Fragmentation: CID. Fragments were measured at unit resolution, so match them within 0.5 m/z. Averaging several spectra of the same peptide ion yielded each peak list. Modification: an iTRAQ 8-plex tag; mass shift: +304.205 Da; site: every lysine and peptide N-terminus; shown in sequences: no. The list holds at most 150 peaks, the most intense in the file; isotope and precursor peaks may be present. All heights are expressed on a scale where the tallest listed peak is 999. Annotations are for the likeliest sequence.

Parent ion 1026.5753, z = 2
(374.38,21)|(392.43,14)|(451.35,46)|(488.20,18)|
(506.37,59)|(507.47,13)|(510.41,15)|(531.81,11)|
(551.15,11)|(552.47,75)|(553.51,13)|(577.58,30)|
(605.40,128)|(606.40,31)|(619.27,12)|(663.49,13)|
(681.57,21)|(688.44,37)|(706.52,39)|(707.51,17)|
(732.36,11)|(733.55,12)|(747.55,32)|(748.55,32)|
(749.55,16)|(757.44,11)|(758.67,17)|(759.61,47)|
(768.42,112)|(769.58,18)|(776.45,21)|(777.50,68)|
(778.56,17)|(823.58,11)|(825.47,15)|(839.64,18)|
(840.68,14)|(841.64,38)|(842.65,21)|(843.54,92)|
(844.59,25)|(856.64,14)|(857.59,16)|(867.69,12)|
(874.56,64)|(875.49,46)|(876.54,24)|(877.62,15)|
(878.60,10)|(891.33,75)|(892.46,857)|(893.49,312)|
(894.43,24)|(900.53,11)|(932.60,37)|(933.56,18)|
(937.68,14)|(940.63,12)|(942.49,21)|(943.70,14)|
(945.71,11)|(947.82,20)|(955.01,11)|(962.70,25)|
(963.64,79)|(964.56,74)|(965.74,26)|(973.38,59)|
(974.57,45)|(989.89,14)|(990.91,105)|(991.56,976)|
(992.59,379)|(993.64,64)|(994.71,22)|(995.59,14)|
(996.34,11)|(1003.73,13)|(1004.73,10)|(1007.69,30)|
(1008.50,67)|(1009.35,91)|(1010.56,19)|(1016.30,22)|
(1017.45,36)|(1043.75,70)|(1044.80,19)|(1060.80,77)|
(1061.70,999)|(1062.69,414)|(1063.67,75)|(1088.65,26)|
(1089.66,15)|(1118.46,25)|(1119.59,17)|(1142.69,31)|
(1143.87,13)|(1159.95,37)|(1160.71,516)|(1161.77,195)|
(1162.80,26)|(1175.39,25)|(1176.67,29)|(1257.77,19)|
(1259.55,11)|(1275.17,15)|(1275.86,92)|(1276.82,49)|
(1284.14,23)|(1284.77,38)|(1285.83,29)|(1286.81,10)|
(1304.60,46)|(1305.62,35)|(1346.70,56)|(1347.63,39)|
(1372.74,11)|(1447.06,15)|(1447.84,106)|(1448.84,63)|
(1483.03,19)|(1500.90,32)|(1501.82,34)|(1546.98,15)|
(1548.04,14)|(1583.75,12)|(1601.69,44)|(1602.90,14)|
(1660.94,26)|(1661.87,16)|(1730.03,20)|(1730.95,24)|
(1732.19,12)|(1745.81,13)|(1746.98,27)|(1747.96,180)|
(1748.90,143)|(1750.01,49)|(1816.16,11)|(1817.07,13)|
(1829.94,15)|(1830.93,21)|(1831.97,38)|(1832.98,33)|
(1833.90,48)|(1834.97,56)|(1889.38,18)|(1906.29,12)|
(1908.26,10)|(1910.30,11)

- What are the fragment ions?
  451.35: y1+, 552.47: y2+, 681.57: y3+, 768.42: y4+, 964.56: y6+, 1061.70: y7+, 1160.71: y8+, 1275.86: y9+, 1346.70: y10+, 1447.84: y11+, 1660.94: y13+, 506.37: b2+, 605.40: b3+, 706.52: b4+, 777.50: b5+, 892.46: b6+, 991.56: b7+, 1088.65: b8+, 1284.77: b10+, 1500.90: b12+, 1142.69: y8-H2O+, 688.44: b4-H2O+, 759.61: b5-H2O+, 874.56: b6-H2O+, 507.47: b2+ M+1, 553.51: y2+ M+1, 606.40: b3+ M+1, 707.51: b4+ M+1, 769.58: y4+ M+1, 778.56: b5+ M+1, 893.49: b6+ M+1, 965.74: y6+ M+1, 992.59: b7+ M+1, 1062.69: y7+ M+1, 1089.66: b8+ M+1, 1143.87: y8-H2O+ M+1, 1161.77: y8+ M+1, 1276.82: y9+ M+1, 1285.83: b10+ M+1, 1347.63: y10+ M+1, 1448.84: y11+ M+1, 1501.82: b12+ M+1, 1661.87: y13+ M+1

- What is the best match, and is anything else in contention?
  SNVTADVPPVSETK (0.99)

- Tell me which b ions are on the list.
  b2, b3, b4, b5, b6, b7, b8, b10 and b12.

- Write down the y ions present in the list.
  y1, y2, y3, y4, y6, y7, y8, y9, y10, y11 and y13.

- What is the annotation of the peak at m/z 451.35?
  m/z 451.35 is y1+: the last residue (K), charge 1+.

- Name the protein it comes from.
  Protein THYLAKOID FORMATION 1, chloroplastic (THF1, Q9SKT0), residues 58 to 71.